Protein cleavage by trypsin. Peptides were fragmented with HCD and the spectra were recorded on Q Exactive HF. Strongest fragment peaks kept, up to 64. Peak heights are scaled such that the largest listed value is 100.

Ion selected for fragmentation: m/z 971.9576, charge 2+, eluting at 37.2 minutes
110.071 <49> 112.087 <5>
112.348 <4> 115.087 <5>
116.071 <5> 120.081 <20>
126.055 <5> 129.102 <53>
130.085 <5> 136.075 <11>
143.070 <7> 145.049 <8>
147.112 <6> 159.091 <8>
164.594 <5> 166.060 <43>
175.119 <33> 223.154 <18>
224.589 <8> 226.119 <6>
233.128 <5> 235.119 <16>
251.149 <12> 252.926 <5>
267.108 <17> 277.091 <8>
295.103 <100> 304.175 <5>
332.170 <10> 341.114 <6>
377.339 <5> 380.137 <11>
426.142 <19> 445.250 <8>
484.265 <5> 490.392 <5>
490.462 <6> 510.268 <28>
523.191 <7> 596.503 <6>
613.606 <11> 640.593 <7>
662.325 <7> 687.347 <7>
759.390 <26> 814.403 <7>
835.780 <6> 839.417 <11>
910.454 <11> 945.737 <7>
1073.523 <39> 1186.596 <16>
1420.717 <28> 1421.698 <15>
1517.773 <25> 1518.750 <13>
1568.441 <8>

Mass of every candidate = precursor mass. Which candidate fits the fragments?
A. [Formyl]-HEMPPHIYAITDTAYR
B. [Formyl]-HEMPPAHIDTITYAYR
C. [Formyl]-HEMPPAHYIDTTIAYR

A, i.e. [Formyl]-HEMPPHIYAITDTAYR.

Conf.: fairly confident
Fragment ions: b2 = 295.103; immonium H = 110.071; b1 = 166.060; y9 = 1073.523; y1 = 175.119; y4 = 510.268; y12 = 1420.717; y13^2 = 759.390; y13 = 1517.773; b3 = 426.142; internal HI-28 = 223.154; a2 = 267.108; internal PH = 235.119; y10 = 1186.596; internal HI = 251.149; y8 = 910.454; y7 = 839.417; immonium Y = 136.075; internal PPH = 332.170; b2-18 = 277.091; y11^2 = 662.325; b4 = 523.191; immonium R-17 = 112.087